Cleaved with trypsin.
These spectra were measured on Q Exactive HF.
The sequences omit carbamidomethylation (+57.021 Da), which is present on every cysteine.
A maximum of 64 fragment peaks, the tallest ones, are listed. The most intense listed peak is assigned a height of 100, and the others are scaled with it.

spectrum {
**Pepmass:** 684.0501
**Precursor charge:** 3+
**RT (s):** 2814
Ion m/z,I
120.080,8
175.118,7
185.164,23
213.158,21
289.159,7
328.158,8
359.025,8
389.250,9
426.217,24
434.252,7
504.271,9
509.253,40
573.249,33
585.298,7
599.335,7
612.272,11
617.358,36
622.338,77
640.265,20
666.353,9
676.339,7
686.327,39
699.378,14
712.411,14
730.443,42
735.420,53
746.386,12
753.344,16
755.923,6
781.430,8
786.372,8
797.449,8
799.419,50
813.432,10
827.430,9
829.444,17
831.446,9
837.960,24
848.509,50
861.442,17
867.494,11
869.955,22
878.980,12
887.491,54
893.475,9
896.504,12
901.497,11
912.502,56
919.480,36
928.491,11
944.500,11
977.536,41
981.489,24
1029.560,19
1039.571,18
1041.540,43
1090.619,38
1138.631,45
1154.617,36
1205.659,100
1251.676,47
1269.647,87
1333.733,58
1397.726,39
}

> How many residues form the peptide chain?
The peptide has 17 residues.

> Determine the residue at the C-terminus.
That is arginine (R).

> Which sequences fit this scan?
1. VLVNNLKDLELLLM[+15.9949]HNR: 99%

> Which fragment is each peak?
y1 at 175.118 | a2 at 185.164 | b2 at 213.158 | y2 at 289.159 | internal VNN at 328.158 | y3 at 426.217 | y4-CH4SO at 509.253 | y4 at 573.249 | b11-H2O++ at 617.358 | y5-CH4SO at 622.338 | y5 at 686.327 | y11++ at 699.378 | b13-H2O++ at 730.443 | y6-CH4SO at 735.420 | y12++ at 755.923 | y6 at 799.419 | y14-CH4SO++ at 837.960 | y14-NH3++ at 861.442 | y14++ at 869.955 | y15-CH4SO++ at 887.491 | b8 at 896.504 | y7 at 912.502 | y15++ at 919.480 | y8-CH4SO at 977.536 | y8 at 1041.540 | y9-CH4SO at 1090.619 | b10 at 1138.631 | y9 at 1154.617 | y10-CH4SO at 1205.659 | y10 at 1269.647 | y11 at 1397.726

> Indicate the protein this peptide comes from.
60S ribosomal protein L32 (PPAR00522_LOCUS6170, A0A7S0UUS7, Polytomella parva), residues 75 to 91.

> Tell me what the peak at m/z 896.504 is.
m/z 896.504 is identified as b8, representing the first 8 residues (VLVNNLKD), charge 1+.

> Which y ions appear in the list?
y1, y2, y3, y4, y5, y6, y7, y8, y9, y10, y11, y12, y14 and y15.

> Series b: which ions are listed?
b2, b8 and b10.